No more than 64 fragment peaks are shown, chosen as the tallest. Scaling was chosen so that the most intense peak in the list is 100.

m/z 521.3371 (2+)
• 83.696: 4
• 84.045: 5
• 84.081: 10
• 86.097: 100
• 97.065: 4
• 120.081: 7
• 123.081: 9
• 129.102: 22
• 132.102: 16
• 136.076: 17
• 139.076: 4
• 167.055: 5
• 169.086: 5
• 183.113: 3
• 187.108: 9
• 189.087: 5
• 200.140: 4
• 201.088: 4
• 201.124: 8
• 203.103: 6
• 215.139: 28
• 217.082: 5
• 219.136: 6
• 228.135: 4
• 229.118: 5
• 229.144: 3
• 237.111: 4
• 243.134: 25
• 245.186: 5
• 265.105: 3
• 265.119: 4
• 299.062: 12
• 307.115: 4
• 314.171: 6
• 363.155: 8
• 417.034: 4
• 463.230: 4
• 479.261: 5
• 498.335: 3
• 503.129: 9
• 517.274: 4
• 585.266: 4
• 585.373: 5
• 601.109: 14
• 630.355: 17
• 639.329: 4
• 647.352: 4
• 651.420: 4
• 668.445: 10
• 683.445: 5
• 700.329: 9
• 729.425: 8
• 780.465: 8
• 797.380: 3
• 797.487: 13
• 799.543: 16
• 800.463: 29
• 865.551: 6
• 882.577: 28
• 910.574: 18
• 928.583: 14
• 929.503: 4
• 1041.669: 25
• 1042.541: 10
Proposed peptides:
* IEKKLANLI (good)
Elemental formula: C48H88N12O13
Calculated monoisotopic mass: 1040.6594 Da
Backbone bonds with an ion: 5 of 8
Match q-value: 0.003
Neutral mass: 1040.660 Da
Residues the ladder does not order: K3-A6
Peaks accounted for: 84.045 = immonium E-H2O; 84.081 = immonium K-NH3; 86.097 = immonium L/I; 132.102 = y1; 215.139 = a2; 243.134 = b2; 245.186 = y2; 683.445 = b6; 780.465 = b7-NH3; 797.487 = b7; 799.543 = y7; 882.577 = a8; 910.574 = b8; 928.583 = y8; 1041.669 = precursor

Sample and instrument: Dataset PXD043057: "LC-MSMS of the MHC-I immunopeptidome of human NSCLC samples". Taxon: Homo sapiens. Sample conditions: material: lung tumor tissue; clinical group: non-small cell lung carcinoma; extract: MHC class I immunoprecipitation (W6/32), eluted peptides. Protease: none. Analysis was carried out on orbitrap.